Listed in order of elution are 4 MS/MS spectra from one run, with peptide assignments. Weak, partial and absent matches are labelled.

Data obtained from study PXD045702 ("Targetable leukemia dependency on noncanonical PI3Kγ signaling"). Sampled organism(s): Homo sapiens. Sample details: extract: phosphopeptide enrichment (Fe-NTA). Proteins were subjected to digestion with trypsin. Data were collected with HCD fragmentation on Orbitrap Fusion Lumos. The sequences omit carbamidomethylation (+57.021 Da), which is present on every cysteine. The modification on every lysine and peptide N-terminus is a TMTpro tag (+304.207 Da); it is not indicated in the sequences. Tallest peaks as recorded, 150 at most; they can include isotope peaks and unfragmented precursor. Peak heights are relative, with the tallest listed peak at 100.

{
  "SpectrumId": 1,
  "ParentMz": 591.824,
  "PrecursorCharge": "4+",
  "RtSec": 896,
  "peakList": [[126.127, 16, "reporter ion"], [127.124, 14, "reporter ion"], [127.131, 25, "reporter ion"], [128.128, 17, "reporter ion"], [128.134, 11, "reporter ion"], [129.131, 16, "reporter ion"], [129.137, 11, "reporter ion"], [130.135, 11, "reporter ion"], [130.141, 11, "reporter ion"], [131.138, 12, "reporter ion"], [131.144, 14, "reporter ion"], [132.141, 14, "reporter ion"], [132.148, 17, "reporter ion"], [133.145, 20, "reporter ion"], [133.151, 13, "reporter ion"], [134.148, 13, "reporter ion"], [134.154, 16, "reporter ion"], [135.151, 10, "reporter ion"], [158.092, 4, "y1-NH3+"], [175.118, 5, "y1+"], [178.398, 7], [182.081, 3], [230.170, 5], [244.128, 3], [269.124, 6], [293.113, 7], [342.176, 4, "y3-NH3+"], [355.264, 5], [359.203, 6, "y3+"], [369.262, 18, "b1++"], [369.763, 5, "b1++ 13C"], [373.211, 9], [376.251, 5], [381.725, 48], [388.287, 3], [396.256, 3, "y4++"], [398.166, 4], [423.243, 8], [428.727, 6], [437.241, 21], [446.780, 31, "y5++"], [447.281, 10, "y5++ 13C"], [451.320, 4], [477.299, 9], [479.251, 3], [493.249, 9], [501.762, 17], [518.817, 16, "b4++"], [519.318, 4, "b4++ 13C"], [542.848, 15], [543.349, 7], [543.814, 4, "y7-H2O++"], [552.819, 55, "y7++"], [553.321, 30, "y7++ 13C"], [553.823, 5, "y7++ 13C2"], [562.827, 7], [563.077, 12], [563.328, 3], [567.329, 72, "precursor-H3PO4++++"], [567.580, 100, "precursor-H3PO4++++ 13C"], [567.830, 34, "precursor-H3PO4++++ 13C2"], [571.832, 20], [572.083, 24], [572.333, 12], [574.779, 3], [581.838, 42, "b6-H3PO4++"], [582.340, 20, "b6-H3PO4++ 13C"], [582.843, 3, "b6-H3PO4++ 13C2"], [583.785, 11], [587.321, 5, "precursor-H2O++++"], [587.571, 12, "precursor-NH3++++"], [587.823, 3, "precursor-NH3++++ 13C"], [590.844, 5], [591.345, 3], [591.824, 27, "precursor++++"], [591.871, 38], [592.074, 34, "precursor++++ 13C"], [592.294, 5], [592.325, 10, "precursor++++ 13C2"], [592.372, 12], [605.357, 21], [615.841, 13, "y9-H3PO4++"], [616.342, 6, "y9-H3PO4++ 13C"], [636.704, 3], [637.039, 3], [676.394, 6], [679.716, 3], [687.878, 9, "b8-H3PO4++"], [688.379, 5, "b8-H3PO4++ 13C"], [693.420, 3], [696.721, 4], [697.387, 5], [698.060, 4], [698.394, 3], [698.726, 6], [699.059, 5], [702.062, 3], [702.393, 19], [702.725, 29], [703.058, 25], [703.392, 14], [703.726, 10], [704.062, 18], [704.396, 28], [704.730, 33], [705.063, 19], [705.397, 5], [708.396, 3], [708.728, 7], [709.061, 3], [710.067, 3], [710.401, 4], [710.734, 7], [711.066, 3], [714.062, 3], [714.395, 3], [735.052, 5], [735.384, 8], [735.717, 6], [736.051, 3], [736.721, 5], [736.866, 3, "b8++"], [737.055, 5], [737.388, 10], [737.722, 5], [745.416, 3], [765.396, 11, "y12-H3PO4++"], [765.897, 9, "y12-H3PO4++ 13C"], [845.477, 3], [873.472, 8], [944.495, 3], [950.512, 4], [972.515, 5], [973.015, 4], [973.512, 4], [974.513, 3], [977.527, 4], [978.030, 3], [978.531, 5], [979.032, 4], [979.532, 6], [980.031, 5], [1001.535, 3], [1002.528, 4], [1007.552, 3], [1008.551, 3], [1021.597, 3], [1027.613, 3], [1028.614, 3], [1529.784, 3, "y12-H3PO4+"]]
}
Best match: KPSDGS[Phospho]PDTKPSR
Confidence: confident

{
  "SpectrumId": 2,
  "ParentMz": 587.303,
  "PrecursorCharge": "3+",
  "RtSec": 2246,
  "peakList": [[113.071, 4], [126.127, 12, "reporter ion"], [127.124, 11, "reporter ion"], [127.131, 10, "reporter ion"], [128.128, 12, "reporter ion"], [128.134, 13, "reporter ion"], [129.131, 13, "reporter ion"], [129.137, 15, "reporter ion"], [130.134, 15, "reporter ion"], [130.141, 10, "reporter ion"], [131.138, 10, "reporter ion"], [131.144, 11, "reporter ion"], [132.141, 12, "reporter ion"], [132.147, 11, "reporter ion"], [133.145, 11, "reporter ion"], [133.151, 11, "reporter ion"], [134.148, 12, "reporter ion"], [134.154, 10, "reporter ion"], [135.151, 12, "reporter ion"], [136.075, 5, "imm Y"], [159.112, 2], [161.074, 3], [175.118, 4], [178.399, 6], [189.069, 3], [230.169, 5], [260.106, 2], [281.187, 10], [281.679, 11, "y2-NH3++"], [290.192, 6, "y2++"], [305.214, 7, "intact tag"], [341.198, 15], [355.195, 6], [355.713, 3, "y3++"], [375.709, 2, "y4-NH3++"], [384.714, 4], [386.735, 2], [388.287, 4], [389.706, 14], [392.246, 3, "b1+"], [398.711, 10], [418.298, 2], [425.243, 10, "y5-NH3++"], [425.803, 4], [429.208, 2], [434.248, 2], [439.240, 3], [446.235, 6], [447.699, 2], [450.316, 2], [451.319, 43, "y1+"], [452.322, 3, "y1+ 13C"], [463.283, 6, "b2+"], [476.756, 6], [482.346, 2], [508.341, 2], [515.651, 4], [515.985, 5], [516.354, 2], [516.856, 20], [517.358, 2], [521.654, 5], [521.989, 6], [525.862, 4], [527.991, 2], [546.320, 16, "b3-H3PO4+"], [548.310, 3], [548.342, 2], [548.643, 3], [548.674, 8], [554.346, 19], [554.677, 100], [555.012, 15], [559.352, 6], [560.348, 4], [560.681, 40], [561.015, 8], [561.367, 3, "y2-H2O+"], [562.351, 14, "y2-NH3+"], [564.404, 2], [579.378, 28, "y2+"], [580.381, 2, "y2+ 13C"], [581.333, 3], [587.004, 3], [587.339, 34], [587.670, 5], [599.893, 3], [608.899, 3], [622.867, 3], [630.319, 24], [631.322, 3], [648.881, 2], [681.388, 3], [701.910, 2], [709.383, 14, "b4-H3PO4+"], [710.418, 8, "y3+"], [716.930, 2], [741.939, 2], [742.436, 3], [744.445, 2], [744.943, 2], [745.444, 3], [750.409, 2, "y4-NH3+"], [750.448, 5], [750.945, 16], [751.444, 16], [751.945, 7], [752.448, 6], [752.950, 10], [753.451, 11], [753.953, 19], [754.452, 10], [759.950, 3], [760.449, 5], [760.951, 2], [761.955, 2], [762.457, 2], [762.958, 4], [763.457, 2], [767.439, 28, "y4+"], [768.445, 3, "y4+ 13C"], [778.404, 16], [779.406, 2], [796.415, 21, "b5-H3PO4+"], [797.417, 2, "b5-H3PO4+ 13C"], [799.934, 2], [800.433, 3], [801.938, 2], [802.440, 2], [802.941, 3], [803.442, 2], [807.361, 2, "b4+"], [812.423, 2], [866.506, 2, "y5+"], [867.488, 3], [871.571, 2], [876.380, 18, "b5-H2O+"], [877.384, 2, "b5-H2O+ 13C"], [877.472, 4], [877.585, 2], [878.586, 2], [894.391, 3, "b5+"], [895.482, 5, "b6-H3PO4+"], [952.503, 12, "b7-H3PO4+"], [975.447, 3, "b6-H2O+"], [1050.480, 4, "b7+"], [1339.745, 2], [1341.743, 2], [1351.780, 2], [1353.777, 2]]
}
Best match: SAT[Phospho]YSVGMQK
Confidence: confident

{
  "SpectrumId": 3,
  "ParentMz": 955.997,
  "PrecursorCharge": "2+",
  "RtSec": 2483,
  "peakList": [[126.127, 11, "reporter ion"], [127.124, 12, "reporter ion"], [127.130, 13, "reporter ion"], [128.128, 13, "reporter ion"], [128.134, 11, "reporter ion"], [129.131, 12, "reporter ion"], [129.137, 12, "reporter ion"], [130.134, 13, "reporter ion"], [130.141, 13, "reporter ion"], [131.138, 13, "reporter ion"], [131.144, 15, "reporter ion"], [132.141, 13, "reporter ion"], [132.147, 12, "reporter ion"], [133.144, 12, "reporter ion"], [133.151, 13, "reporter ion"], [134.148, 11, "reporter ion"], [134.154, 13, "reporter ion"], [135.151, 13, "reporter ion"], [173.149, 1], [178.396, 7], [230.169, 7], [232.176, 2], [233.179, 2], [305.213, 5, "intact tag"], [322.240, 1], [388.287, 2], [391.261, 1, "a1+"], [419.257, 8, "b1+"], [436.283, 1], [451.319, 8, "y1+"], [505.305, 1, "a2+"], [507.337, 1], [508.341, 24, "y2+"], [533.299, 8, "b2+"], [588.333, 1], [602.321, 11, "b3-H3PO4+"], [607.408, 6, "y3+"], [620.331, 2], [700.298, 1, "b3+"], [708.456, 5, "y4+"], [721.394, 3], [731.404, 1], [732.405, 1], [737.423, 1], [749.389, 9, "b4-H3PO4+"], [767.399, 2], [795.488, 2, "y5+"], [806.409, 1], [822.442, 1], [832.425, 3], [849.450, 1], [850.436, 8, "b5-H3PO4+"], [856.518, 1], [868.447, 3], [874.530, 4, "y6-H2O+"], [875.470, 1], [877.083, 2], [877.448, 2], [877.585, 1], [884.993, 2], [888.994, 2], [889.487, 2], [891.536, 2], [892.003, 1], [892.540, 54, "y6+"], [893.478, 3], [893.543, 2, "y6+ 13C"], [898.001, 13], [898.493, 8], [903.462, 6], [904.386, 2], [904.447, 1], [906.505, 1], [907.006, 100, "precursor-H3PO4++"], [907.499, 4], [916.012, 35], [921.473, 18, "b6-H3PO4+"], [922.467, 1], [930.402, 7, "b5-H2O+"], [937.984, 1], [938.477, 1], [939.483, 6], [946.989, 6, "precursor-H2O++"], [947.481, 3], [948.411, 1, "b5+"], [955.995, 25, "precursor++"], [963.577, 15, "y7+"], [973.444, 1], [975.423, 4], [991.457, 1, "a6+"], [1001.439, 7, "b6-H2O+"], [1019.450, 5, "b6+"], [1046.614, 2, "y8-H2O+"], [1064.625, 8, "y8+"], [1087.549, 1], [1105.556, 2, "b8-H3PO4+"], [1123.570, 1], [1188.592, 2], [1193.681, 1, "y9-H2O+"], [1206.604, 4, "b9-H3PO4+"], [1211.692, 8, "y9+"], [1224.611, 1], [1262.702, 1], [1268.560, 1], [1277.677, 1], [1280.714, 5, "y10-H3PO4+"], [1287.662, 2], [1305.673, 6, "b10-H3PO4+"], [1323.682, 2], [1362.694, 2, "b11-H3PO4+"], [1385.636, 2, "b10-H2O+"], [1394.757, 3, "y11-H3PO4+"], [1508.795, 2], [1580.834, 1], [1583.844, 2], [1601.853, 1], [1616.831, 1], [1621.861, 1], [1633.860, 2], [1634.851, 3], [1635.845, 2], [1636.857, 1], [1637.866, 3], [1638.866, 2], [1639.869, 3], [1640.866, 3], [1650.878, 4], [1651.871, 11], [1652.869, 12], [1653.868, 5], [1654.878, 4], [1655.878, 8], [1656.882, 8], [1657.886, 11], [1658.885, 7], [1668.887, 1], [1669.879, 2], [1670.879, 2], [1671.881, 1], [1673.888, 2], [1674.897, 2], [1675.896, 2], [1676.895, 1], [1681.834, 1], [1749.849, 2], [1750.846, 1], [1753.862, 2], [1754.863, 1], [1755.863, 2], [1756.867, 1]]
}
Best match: NNS[Phospho]FTAPSTVGK
Confidence: confident

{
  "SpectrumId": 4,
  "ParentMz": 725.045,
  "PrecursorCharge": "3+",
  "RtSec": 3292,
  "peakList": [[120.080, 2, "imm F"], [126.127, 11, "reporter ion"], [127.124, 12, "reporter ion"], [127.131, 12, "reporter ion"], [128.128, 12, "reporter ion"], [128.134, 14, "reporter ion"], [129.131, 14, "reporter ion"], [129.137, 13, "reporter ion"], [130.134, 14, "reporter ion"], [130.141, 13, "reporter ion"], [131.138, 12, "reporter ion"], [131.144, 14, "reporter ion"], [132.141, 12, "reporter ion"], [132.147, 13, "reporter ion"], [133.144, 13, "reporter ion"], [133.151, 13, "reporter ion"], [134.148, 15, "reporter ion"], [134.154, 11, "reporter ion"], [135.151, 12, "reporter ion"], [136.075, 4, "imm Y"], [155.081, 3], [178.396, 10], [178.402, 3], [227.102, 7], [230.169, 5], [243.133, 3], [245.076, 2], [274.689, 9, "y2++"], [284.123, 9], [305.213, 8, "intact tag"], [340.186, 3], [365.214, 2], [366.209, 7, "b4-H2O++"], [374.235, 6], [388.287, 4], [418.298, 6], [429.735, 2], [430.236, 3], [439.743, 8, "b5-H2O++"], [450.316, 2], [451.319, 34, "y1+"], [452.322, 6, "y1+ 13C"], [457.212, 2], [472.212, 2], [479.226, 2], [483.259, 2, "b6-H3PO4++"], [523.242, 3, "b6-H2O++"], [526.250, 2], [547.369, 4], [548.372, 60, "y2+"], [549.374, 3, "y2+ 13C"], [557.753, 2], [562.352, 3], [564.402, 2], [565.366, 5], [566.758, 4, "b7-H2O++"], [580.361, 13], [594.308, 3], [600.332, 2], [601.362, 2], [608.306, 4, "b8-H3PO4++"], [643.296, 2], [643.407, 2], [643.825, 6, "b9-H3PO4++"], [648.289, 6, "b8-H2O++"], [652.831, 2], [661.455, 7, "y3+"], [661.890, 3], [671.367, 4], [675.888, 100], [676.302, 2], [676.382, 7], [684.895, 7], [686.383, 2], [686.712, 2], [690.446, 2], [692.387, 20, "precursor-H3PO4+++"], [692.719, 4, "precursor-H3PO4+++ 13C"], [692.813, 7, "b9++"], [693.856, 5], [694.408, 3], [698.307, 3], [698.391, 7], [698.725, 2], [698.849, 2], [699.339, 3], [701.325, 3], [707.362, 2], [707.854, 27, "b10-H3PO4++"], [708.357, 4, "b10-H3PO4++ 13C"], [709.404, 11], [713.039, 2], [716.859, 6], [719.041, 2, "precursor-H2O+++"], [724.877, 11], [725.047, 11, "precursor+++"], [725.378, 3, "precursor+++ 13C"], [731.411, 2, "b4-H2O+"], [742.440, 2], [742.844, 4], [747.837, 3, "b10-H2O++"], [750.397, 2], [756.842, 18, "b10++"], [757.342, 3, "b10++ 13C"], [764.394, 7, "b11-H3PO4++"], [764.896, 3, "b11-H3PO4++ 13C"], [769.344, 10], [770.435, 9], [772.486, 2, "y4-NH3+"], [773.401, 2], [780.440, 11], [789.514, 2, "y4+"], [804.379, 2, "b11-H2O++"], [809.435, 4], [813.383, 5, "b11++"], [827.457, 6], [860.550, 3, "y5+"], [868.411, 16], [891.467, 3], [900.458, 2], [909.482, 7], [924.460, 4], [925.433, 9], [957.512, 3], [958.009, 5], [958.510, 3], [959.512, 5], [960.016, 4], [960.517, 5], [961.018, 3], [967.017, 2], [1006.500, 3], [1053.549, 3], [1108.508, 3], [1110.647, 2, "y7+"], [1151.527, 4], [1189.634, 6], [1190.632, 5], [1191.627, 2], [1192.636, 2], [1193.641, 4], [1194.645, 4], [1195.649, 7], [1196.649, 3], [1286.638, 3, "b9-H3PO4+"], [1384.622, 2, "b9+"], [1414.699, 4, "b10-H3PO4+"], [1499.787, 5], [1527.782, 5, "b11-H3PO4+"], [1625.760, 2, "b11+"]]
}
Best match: SRNSFS[Phospho]SYAQLPK
Confidence: possible